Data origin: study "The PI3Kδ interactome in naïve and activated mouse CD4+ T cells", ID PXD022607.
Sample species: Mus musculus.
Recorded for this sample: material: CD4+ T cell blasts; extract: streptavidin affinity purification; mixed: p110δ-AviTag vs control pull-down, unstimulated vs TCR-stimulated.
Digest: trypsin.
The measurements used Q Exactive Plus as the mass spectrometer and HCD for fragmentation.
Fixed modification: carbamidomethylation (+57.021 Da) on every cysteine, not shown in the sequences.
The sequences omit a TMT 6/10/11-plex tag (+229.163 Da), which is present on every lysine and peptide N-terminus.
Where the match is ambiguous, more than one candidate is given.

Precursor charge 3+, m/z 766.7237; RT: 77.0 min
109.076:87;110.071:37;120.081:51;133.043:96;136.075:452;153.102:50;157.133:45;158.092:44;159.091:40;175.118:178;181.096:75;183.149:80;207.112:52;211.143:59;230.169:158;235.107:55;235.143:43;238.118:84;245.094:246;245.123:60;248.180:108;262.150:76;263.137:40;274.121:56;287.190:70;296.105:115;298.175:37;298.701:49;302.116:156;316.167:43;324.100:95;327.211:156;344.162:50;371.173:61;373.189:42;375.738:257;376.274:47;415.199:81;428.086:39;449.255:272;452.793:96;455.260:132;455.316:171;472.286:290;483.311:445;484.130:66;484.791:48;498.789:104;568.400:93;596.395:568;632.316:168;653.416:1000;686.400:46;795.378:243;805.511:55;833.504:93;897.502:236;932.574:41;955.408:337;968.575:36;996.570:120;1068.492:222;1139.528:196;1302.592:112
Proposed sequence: GPVLGPM[Oxidation]VYAICYCPLSR - 99%
Modified residues: oxidation on M7 | Formula: C100[13C]4H165N24[15N]O27S3 | Monoisotopic mass: 2297.1573 Da | Mass error: -3.5 ppm | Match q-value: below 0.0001 | Source protein: Ribonuclease H2 subunit A (Rnaseh2a, Q9CWY8) | Measured neutral mass: 2297.149 Da | Stretches of unproven order: P2-V3, P6-M7, P15-L16
Peak annotations:
109.076:87 ?;110.071:37 ?;120.081:51 ?;133.043:96 imm(C(cam));136.075:452 imm(Y);153.102:50 ?;157.133:45 ?;158.092:44 y1-NH3;159.091:40 ?;175.118:178 y1;181.096:75 ?;183.149:80 internal-PL-CO;207.112:52 internal-YA-CO;211.143:59 internal-PL;230.169:158 whole tag;235.107:55 internal-YA;235.143:43 internal-VY-CO;238.118:84 ?;245.094:246 internal-PM[Oxidation];245.123:60 y2-NH3;248.180:108 ?;262.150:76 y2;263.137:40 internal-VY;274.121:56 internal-IC;287.190:70 b1;296.105:115 internal-CY-CO;298.175:37 internal-PLS;298.701:49 ?;302.116:156 internal-GPM[Oxidation];316.167:43 ?;324.100:95 internal-CY;327.211:156 ?;344.162:50 internal-PM[Oxidation]V;371.173:61 internal-CPL;373.189:42 ?;375.738:257 ?;376.274:47 ?;415.199:81 internal-LGPM[Oxidation];428.086:39 ?;449.255:272 ?;452.793:96 ?;455.260:132 y4-NH3;455.316:171 a3;472.286:290 y4;483.311:445 b3;484.130:66 internal-CYC;484.791:48 ?;498.789:104 ?;568.400:93 a4;596.395:568 b4;632.316:168 y5;653.416:1000 b5;686.400:46 ?;795.378:243 y6;805.511:55 ?;833.504:93 b7-CH4SO;897.502:236 b7;932.574:41 b8-CH4SO;955.408:337 y7;968.575:36 a8;996.570:120 b8;1068.492:222 y8;1139.528:196 y9;1302.592:112 y10